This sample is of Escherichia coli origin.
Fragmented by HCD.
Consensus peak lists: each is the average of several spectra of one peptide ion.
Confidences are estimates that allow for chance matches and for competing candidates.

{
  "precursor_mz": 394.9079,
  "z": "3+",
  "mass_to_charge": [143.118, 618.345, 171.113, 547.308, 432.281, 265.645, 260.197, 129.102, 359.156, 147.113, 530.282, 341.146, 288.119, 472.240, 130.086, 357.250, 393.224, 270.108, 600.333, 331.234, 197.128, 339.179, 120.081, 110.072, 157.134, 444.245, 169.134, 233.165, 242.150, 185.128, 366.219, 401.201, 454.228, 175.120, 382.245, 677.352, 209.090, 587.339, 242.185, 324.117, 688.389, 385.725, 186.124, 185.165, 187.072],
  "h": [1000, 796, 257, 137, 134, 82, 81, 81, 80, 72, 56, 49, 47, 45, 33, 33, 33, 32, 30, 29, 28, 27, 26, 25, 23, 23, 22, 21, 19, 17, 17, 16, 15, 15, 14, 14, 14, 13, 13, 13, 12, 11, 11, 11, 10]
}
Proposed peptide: GKPVLTTEPLK
Est. probability: 90%
Lower-ranked matches: none
PTMs: none | Calculated mass: 1181.7020 Da | Order not shown by the fragments: G1-K2, P3-V4, T7-E8
Fragment annotation: y1 147.113; y2 260.197; y3 357.250; y5 587.339; y6 688.389; b2 186.124; b4 382.245; y1-H2O 129.102; y1-NH3 130.086; y2-H2O 242.185